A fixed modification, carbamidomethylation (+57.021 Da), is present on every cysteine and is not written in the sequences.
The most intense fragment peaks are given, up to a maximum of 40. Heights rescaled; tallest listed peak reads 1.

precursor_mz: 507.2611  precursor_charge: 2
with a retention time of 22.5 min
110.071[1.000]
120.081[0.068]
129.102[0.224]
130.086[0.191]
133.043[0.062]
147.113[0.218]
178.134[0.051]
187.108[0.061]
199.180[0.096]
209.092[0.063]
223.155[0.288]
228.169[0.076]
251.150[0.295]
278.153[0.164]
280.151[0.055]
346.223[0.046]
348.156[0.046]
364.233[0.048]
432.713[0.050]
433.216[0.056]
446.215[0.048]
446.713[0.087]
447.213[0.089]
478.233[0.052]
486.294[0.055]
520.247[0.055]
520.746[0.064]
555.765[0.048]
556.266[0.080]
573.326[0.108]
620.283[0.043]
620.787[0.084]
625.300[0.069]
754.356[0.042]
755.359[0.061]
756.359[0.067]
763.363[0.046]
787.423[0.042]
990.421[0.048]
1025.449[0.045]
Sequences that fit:
* EPDVSPEIK - more likely than not, 70%
* EPDVSPELK - less likely, 30%
Leucine and isoleucine cannot be told apart here.
Assigned peaks (top candidate):
110.071[1.000] [n/a]
120.081[0.068] [n/a]
129.102[0.224] [y(1)-H2O]
130.086[0.191] [y(1)-NH3]
133.043[0.062] [n/a]
147.113[0.218] [y(1)]
178.134[0.051] [n/a]
187.108[0.061] [n/a]
199.180[0.096] [n/a]
209.092[0.063] [b(2)-H2O]
223.155[0.288] [n/a]
228.169[0.076] [n/a]
251.150[0.295] [n/a]
278.153[0.164] [n/a]
280.151[0.055] [n/a]
346.223[0.046] [n/a]
348.156[0.046] [n/a]
364.233[0.048] [n/a]
432.713[0.050] [n/a]
433.216[0.056] [n/a]
446.215[0.048] [n/a]
446.713[0.087] [n/a]
447.213[0.089] [n/a]
478.233[0.052] [n/a]
486.294[0.055] [y(4)]
520.247[0.055] [n/a]
520.746[0.064] [n/a]
555.765[0.048] [n/a]
556.266[0.080] [n/a]
573.326[0.108] [y(5)]
620.283[0.043] [n/a]
620.787[0.084] [n/a]
625.300[0.069] [n/a]
754.356[0.042] [n/a]
755.359[0.061] [n/a]
756.359[0.067] [n/a]
763.363[0.046] [n/a]
787.423[0.042] [y(7)]
990.421[0.048] [n/a]
1025.449[0.045] [n/a]

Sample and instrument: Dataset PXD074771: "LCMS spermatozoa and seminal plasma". Species sampled: Equus caballus. Recorded for this sample: material: seminal plasma. Digest: trypsin. Mass spectrometer: Q Exactive HF. Fragmentation method: HCD.